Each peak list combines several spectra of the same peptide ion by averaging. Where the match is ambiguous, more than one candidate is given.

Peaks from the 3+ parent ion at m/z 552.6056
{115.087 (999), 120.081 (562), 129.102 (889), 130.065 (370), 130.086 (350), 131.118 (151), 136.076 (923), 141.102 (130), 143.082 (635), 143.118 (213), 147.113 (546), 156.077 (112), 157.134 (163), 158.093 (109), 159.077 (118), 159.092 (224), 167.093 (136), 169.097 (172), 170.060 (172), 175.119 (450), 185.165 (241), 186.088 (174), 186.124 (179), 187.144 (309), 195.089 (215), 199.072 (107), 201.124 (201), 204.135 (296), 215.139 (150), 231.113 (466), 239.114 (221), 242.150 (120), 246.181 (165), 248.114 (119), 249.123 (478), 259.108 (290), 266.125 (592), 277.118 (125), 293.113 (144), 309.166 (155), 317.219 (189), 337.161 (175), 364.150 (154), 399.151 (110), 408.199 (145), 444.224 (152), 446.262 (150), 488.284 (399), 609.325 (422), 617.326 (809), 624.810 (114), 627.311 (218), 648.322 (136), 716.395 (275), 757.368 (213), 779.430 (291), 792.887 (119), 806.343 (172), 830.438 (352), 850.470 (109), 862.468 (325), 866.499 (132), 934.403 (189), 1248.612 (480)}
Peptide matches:
  AAAGHPGEDAGLYEAVK (confidence 0.99)
PTMs: none
Elemental formula: C72H110N20O25
Theoretical neutral mass: 1654.7951 Da
Intensity explained: 47%
Bond coverage: 11 of 16
Protein match: Phosphoribosylformylglycinamidine synthase (purL, P15254)
Location: 742-758
Organism: Escherichia coli
Stretches of unproven order: A3-H5, P6-D9
Peak labels:
147.113: y1 +K
246.181: y2 +V
317.219: y3 +A
446.262: y4 +E
609.325: y5 +Y
779.430: y7 +GL
850.470: y8 +A
1248.612: y12
624.810: y12^2
757.368: y15^2 +AGH
792.887: y16^2 +A
143.082: b2 +AA
408.199: b5 +AGH
806.343: b9
934.403: b11 +AG
129.102: y1-18
130.086: y1-17
115.087: a2
186.124: a3
242.150: int AGL
266.125: int AGH
337.161: int AAGH
364.150: int YEA
399.151: int PGED
136.076: imm Y

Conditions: Organism: Escherichia coli. Fragmentation technique: HCD.